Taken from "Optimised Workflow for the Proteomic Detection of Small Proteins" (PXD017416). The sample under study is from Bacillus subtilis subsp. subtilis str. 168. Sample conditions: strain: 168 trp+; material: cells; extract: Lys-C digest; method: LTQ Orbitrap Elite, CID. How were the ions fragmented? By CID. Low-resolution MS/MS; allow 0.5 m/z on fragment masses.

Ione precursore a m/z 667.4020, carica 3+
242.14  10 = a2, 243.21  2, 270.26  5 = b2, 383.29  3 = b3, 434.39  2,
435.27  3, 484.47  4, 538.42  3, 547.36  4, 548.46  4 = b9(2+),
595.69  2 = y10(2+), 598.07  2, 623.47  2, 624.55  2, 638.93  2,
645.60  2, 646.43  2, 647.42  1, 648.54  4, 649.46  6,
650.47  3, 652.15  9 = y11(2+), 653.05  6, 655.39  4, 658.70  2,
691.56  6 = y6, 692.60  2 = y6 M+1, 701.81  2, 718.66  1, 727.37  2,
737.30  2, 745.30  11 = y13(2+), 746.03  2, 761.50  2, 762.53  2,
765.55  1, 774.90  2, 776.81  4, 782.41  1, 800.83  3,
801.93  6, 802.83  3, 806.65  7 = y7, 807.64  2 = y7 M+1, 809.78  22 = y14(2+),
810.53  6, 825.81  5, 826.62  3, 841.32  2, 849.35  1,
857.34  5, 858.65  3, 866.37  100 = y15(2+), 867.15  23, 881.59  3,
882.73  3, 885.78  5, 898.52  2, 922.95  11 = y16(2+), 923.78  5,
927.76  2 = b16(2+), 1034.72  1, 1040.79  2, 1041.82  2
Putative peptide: (+57.02)-VLLESVLRQVDGFVIKK, 75%
Precursor neutral mass: 1999.184 Da